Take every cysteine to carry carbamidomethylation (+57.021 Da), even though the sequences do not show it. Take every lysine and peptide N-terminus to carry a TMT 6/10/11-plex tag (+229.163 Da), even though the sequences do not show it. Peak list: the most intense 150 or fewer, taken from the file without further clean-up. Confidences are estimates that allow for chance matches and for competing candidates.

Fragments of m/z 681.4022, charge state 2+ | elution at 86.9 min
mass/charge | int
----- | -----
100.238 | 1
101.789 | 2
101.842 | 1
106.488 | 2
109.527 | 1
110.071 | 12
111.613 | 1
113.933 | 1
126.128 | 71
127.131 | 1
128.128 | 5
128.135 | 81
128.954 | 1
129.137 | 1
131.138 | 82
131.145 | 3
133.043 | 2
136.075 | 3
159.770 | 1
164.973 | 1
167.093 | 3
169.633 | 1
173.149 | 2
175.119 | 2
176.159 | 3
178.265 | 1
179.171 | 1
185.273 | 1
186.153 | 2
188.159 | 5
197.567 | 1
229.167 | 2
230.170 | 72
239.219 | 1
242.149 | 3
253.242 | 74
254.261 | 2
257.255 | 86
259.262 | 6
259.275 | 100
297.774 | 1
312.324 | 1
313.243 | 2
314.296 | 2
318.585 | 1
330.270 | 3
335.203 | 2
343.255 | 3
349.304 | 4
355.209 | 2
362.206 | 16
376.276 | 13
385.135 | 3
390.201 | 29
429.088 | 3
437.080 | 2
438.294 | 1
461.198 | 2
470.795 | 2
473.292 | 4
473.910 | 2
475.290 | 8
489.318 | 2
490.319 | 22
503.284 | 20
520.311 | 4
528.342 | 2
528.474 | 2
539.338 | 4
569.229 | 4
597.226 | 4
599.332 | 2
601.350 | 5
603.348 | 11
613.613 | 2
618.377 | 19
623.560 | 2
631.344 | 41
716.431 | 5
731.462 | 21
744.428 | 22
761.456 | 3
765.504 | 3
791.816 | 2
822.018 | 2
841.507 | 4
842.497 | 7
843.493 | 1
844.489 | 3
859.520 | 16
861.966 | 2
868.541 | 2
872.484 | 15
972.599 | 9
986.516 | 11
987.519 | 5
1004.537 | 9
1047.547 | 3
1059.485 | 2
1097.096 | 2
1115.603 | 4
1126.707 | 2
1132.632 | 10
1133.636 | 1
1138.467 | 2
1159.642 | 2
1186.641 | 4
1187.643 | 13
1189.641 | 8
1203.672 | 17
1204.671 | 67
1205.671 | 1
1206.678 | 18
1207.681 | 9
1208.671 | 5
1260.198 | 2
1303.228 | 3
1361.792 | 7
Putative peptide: CLQLQNK [0.99]
Modified residues: only the fixed ones
Calculated monoisotopic mass: 1360.7903 Da
Intensity explained: 50%
Bonds covered: 6 of 6
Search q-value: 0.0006
Observed mass: 1360.790 Da
Order not shown by the fragments: none
Ions assigned: 126.13 reporter; 127.13 reporter; 128.13 reporter; 128.14 reporter; 129.14 reporter; 131.14 reporter; 131.15 reporter; 133.04 immonium C(cam); 230.17 cleaved tag; 362.21 a1+; 376.28 y1+; 390.20 b1+; 473.29 y2-NH3+; 475.29 a2+; 490.32 y2+; 503.28 b2+; 601.35 y3-NH3+; 603.35 a3+; 618.38 y3+; 631.34 b3+; 716.43 a4+; 731.46 y4+; 744.43 b4+; 842.50 y5-NH3+; 844.49 a5+; 859.52 y5+; 872.48 b5+; 972.60 y6+; 1361.79 p+

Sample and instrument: Sample source (organism): Mytilus galloprovincialis. Conditions of this sample: run type: fraction series; material: gills; mixed conditions: control, solvent control (acetone) and TDCPP 10 µg/L at 7 and 28 days; extract: high pH reversed-phase peptide fraction; fraction: fraction 7. Digestion enzyme: trypsin. Source instrument: LTQ Orbitrap Elite.